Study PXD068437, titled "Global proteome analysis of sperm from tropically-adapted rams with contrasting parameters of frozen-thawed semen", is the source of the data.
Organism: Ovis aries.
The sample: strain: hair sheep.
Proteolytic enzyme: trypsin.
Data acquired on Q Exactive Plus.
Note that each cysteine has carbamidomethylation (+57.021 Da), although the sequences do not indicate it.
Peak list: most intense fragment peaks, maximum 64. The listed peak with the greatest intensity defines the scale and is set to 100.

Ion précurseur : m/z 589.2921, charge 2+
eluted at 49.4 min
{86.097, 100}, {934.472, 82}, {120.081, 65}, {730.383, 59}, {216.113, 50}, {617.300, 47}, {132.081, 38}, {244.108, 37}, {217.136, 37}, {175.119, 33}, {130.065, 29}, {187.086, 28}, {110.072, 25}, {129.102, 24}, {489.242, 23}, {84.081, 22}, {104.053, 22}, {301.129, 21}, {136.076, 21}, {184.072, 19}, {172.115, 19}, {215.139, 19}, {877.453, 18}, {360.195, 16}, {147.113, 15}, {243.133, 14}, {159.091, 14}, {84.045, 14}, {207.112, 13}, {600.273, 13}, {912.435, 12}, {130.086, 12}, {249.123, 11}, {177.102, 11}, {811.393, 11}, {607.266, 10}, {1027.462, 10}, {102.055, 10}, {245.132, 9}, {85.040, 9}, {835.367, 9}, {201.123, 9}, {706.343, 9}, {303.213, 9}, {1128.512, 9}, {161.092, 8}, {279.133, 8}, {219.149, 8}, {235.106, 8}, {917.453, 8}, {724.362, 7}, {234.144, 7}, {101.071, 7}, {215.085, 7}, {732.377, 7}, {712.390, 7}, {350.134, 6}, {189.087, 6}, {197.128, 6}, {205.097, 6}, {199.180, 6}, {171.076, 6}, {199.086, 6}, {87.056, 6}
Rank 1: GWGFLQENAR
Match probability: 99%
Modifications: none
Elemental formula: C53H76N16O15
Precursor mass error: +1.7 ppm
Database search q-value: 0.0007
Measured neutral mass: 1176.570 Da
Specificity: one end was not made by the enzyme
Order not fixed by the main ion series: G1-W2, N8-A9
Peak annotations:
84.045: imm. E-H2O
86.097: imm. L/I
87.056: imm. N
101.071: imm. Q
102.055: imm. E
120.081: imm. F
159.091: imm. W
175.119: y1
177.102: GF-CO internal
205.097: GF internal
216.113: a2
244.108: b2
301.129: b3
360.195: y3
489.242: y4
600.273: y5-NH3
617.300: y5
730.383: y6
877.453: y7
917.453: y8-NH3
934.472: y8